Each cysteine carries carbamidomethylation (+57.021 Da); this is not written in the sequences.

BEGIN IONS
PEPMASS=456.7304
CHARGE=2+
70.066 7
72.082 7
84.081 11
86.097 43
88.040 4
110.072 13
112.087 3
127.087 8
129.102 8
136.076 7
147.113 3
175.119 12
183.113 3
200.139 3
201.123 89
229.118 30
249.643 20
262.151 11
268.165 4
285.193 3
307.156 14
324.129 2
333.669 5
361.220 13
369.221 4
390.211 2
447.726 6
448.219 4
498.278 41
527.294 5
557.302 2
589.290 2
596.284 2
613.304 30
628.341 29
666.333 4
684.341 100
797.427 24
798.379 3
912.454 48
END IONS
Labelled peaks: {"y6": 684.341, "a2": 201.123, "parent": 912.454, "imm. L/I": 86.097, "y4": 498.278, "b2": 229.118, "y5": 613.304, "y7": 797.427, "y4++": 249.643, "y5++": 307.156, "imm. H": 110.072, "y3": 361.220, "y1": 175.119, "y2": 262.151, "imm. V": 72.082, "parent-H2O++": 447.726, "y6-H2O++": 333.669, "a1": 88.040, "y6-H2O": 666.333, "parent-NH3++": 448.219, "imm. R-NH3": 112.087, "y7-H2O++": 390.211, "int(ADH)": 324.129, "y5-NH3": 596.284}
Best hit: DLADHVSR (confidence 99%)
Modifications: none | Theoretical neutral mass: 911.4461 Da | Precursor error: +0.2 ppm | Explained intensity: 84% | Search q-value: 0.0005 | Source protein: Bifunctional protein FolD (folD, Q9I2U6) | Position in protein: 195-202 | Organism: Pseudomonas aeruginosa | Precursor neutral mass: 911.446 Da

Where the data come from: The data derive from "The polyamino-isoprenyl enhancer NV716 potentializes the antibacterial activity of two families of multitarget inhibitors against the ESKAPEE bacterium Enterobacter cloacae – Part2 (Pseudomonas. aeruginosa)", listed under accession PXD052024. The sample originates from Pseudomonas aeruginosa BWHPSA046. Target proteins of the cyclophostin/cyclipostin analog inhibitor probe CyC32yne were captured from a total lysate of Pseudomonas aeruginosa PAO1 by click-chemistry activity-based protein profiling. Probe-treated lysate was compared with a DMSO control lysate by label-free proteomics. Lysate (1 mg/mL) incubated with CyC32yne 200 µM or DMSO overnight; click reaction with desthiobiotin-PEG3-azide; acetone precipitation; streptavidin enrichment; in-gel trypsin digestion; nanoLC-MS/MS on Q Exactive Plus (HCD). Experimental condition: strain: PAO1; material: total cell lysate; extract: streptavidin enrichment of desthiobiotin-clicked proteins. The protein sample was treated with trypsin for digestion. Analysis was carried out on Q Exactive Plus. The software merged each recognised isotope cluster into one peak at charge 1.